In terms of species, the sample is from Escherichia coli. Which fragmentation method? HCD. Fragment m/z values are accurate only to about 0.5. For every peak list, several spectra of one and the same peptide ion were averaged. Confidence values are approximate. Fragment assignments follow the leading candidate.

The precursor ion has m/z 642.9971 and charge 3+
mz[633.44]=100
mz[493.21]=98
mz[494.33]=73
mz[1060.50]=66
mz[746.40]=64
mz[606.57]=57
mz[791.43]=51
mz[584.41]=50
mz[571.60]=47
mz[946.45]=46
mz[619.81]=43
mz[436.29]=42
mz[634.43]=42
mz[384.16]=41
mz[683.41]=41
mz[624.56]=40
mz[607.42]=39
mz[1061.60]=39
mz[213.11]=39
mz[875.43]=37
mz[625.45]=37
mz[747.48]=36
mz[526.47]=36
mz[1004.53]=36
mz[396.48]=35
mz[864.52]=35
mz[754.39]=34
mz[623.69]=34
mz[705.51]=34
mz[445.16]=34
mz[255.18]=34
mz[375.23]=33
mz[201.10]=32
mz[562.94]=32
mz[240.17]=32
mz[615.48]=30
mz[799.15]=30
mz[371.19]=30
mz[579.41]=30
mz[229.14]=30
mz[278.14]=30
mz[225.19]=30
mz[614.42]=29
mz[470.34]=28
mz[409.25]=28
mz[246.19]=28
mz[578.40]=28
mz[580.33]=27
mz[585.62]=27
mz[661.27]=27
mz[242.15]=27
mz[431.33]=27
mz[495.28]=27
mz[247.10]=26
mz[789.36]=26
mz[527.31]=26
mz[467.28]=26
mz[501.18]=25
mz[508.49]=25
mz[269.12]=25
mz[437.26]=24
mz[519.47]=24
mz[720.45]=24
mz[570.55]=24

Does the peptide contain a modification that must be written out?
No reportable modification.

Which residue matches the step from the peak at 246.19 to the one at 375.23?
A difference of 129.04 is observed; it matches glutamate (E), residue mass 129.04.

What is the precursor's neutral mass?
(m/z − 1.00728) × 3 = 1925.969 Da.

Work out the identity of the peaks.
y2 +AR (246.19) | y3 +E (375.23) | y5 +EE (633.44) | y6 +I (746.40) | y7 +E (875.43) | y8 +A (946.45) | y9 +N (1060.50) | b2 +VL (213.11) | b6 (584.41) | b7 +V (683.41) | b8 +A (754.39) | y2-NH3 (229.14) | y10-H2O^2 (578.40) | a3 (242.15) | y5 M+1 (634.43) | y6 M+1 (747.48) | y9 M+1 (1061.60)

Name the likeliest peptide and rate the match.
- VLGGEQVAINAEIEEEAR (confident, 99%)

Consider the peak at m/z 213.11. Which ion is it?
At m/z 213.11 the ion is b2, which denotes the first 2 residues (VL), charge 1+.

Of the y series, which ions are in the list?
y2, y3, y5, y6, y7, y8 and y9.

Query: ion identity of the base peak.
That peak, m/z 633.44, is y5: the last 5 residues (EEEAR), charge 1+.

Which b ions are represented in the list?
b2, b6, b7 and b8.